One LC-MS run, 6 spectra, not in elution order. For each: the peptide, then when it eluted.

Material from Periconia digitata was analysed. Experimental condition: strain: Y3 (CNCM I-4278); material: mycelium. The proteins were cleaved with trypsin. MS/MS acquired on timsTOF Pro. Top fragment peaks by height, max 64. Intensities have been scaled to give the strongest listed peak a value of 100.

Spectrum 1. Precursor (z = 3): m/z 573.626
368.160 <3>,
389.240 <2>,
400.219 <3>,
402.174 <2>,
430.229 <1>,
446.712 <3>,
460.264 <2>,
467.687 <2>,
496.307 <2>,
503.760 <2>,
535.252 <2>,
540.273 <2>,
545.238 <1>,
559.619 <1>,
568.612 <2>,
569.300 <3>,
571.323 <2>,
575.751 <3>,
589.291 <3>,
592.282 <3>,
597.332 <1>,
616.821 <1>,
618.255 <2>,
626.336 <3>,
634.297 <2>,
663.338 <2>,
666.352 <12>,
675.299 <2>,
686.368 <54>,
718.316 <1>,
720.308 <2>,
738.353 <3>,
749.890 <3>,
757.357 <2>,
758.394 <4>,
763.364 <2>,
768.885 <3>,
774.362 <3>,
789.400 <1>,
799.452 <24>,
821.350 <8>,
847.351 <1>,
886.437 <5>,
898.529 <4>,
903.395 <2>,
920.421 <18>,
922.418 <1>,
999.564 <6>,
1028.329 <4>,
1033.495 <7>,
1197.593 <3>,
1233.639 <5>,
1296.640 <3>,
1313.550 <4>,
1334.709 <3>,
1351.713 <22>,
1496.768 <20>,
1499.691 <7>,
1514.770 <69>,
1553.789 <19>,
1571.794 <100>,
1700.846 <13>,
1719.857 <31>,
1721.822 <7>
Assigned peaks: 389.240: y3, 686.368: y6, 799.452: y7, 898.529: y8, 999.564: y9, 1351.713: y12, 1514.770: y13, 1571.794: y14, 368.160: b3, 720.308: b6, 821.350: b7, 920.421: b8, 1033.495: b9, 1233.639: y11-NH3, 616.821: y11-H2O^2+, 1334.709: y12-NH3, 1496.768: y13-H2O, 1553.789: y14-H2O, 402.174: b7-H2O^2+, 903.395: b8-NH3
Matches: {"FGYTNHTVLPEALEK": "secure"}
Elution time: 26.8 minutes

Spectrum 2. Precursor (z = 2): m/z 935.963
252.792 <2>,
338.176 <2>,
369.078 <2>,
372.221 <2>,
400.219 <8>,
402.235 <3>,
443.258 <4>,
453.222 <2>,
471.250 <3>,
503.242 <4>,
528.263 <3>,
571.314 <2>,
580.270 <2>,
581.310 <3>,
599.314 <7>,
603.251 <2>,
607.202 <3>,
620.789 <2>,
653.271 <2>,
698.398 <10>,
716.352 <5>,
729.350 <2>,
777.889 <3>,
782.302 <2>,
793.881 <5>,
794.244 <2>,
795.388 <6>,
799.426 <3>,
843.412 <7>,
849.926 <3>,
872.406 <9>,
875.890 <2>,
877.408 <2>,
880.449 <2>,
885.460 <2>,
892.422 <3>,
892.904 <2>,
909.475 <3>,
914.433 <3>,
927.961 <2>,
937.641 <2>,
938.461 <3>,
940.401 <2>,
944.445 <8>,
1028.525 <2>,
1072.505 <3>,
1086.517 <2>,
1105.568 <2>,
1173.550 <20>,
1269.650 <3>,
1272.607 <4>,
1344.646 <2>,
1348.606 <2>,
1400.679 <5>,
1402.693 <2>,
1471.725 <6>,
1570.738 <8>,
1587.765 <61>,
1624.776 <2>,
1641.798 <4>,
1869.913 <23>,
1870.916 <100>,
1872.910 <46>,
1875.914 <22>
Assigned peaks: 338.176: y2, 729.350: y5, 843.412: y6, 944.445: y7, 1072.505: y8, 1173.550: y9, 1272.607: y10, 1400.679: y12, 1471.725: y13, 1641.798: y15, 849.926: y16^2+, 885.460: y17^2+, 400.219: b5, 471.250: b6, 599.314: b8, 799.426: b10, 1028.525: b12, 1624.776: y15-NH3, 581.310: b8-H2O, 909.475: b11-H2O, 372.221: a5, 443.258: a6, 1870.916: precursor
Matches: {"TAGAVAGAVTQTNLYDYR": "secure"}
Elution time: 27.7 minutes

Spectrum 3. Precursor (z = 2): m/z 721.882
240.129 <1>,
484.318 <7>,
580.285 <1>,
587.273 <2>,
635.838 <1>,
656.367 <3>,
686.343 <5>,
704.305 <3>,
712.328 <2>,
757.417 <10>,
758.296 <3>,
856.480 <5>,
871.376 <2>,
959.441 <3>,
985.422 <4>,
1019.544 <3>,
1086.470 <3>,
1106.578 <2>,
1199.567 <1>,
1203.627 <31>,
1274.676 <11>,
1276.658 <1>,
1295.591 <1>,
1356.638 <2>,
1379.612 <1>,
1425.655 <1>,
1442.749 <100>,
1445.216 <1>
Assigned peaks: 484.318: y4, 656.367: y6, 757.417: y7, 856.480: y8, 1019.544: y9, 1106.578: y10, 1203.627: y11, 1274.676: y12, 240.129: b3, 587.273: b6, 686.343: b7, 959.441: b10, 1442.749: precursor
Matches: {"PAAPSYVTGDPVLR": "secure"}
Elution time: 26.8 minutes

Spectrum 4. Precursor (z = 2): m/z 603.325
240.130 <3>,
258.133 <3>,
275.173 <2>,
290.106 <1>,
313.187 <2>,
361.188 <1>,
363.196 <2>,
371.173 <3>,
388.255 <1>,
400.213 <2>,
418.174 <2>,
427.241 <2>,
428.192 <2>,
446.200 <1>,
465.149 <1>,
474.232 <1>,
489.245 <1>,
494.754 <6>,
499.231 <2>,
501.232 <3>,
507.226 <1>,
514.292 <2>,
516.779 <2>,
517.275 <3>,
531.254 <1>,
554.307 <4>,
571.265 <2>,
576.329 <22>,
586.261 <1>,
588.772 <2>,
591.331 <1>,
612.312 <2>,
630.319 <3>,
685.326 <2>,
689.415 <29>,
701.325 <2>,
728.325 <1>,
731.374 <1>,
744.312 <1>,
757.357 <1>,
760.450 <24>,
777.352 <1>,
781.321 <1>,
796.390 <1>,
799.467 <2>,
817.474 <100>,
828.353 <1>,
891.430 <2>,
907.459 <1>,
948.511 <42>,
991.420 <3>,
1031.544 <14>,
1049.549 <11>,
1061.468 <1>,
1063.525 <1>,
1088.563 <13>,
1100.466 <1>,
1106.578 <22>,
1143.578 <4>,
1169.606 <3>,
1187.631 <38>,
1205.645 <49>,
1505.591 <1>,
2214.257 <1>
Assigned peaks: 275.173: y3, 388.255: y4, 576.329: y6, 689.415: y7, 760.450: y8, 817.474: y9, 948.511: y10, 1049.549: y11, 1106.578: y12, 446.200: b5, 630.319: b7, 731.374: b8, 799.467: y9-H2O, 1031.544: y11-H2O, 516.779: y11-NH3^2+, 1088.563: y12-H2O, 240.130: b3-H2O, 371.173: b4-H2O, 428.192: b5-H2O, 499.231: b6-H2O, 612.312: b7-H2O, 1205.645: precursor
Matches: {"VGTMGALTSLGAK": "secure"}
Elution time: 26.4 minutes

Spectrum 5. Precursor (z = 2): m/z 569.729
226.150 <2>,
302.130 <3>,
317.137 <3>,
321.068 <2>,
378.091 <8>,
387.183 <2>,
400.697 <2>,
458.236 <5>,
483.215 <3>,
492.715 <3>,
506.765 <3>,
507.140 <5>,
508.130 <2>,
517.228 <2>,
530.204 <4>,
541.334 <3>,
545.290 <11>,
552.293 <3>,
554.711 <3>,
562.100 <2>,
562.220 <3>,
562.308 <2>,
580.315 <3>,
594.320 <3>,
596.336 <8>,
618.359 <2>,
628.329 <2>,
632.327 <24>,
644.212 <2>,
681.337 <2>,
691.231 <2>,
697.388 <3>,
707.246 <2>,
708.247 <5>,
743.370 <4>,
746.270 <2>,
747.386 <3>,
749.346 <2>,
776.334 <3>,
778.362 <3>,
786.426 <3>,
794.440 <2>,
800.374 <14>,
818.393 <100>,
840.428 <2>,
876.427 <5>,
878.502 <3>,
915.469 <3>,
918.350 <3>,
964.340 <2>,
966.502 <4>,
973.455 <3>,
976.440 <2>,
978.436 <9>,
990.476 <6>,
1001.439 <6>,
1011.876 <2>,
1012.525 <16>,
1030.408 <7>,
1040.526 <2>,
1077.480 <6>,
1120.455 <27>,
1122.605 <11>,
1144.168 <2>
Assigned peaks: 632.327: y5, 818.393: y7, 978.436: y8, 321.068: b2, 378.091: b3, 507.140: b4, 707.246: b6, 964.340: b8, 743.370: y6-H2O, 800.374: y7-H2O, 400.697: y7-H2O^2+, 387.183: GESL internal
Matches: {"C(cam)C(cam)GESLEQR": "secure"}
Elution time: 6.4 minutes

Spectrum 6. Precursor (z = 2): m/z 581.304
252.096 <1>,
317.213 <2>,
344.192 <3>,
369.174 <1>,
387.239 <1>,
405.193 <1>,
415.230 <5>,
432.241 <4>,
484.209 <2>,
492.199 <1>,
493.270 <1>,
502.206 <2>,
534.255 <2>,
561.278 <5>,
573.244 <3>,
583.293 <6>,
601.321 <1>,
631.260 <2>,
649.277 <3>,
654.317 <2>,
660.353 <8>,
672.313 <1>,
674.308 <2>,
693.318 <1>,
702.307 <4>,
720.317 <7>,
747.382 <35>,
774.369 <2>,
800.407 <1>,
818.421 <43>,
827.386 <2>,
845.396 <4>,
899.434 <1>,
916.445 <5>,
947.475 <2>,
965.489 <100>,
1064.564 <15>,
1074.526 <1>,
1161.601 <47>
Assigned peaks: 317.213: y3, 432.241: y4, 561.278: y5, 660.353: y6, 747.382: y7, 818.421: y8, 965.489: y9, 1064.564: y10, 344.192: b3, 415.230: b4, 601.321: b6, 845.396: b8, 916.445: b9, 800.407: y8-H2O, 947.475: y9-H2O, 827.386: b8-H2O, 1161.601: precursor
Matches: {"PVFASVEDAVK": "secure"}
Elution time: 26.8 minutes